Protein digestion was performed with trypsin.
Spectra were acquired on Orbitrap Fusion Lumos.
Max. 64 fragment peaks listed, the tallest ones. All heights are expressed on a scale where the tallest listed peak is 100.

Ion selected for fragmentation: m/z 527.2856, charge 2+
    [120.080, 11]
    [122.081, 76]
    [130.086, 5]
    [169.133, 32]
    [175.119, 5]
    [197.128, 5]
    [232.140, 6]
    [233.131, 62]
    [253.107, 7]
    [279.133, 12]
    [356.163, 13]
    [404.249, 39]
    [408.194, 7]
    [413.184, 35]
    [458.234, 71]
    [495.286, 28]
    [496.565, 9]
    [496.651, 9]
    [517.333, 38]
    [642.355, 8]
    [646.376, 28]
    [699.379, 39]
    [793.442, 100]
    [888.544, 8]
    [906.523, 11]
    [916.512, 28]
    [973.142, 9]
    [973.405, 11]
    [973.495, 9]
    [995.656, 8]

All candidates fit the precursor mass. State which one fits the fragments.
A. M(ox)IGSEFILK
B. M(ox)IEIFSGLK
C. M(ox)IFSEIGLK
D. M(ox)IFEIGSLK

The answer is D. Counting the matched b and y ions gives 2 for A, 3 for B, 4 for C and 6 for D.

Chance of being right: 99%
Assignments: [(793.442, "y_7"), (233.131, "a_2"), (404.249, "y_4"), (517.333, "y_5"), (495.286, "precursor-CH4SO++"), (646.376, "y_6"), (906.523, "y_8"), (120.080, "imm(F)"), (408.194, "b_3"), (197.128, "b_2-CH4SO"), (130.086, "y_1-NH3")]